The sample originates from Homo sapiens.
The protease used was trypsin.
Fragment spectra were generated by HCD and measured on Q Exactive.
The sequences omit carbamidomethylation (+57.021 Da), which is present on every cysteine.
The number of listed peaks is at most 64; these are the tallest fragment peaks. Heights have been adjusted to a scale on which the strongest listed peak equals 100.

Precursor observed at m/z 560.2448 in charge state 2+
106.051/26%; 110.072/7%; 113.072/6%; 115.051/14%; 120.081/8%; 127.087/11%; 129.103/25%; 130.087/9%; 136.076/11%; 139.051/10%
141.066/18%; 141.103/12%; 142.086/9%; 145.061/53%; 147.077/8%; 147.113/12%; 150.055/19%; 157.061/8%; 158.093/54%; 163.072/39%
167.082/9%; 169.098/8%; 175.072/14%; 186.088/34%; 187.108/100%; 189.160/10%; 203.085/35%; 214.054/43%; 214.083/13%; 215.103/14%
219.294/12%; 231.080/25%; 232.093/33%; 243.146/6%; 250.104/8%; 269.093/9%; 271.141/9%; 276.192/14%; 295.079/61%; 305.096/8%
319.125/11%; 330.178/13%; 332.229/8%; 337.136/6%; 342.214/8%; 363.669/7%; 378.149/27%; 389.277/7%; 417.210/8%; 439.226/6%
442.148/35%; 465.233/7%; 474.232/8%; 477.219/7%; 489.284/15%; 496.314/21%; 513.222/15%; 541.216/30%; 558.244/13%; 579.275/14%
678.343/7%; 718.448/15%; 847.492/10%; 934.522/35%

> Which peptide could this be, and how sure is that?
M[Oxidation]M[Oxidation]FVK[GG]SSGS - 99%

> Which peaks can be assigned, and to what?
106.051 = y1, 120.081 = F immonium, 145.061 = y2-H2O, 163.072 = y2, 231.080 = b2-CH4SO, 232.093 = y3-H2O, 250.104 = y3, 295.079 = b2, 319.125 = y4-H2O, 337.136 = y4, 378.149 = b3-CH4SO, 417.210 = internal K[GG]SS, 442.148 = b3, 474.232 = internal K[GG]SSG, 477.219 = b4-CH4SO, 489.284 = internal FVK[GG], 513.222 = a4, 541.216 = b4, 579.275 = y5, 678.343 = y6

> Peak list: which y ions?
y1, y2, y3, y4, y5 and y6.